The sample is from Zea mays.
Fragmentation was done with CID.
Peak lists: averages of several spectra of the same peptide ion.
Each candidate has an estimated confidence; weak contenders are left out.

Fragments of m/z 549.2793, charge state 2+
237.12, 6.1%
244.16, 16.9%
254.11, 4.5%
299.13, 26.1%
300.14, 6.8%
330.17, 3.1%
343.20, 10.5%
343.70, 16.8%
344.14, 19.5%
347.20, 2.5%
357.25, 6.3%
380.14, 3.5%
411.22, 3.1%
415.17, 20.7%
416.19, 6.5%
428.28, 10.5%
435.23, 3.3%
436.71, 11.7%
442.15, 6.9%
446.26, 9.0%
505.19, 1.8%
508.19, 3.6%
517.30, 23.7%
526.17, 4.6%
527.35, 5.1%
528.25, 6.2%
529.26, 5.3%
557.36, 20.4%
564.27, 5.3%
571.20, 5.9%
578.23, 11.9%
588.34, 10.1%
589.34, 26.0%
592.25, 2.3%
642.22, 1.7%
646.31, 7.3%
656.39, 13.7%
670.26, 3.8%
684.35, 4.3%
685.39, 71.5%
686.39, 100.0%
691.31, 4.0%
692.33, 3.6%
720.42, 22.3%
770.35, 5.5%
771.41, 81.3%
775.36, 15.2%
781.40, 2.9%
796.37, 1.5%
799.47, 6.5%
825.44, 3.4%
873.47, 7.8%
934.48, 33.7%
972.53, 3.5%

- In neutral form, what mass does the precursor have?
  (m/z − 1.00728) × 2 = 1096.544 Da.

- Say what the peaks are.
  244.16 (y2), 299.13 (a2), 344.14 (internal DEV), 357.25 (y3), 415.17 (internal DEVA), 428.28 (y4), 442.15 (b3), 527.35 (y5), 571.20 (b4), 656.39 (y6), 670.26 (b5), 771.41 (y7), 934.48 (y8)

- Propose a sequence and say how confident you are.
  1) YYDEVALPK: 99%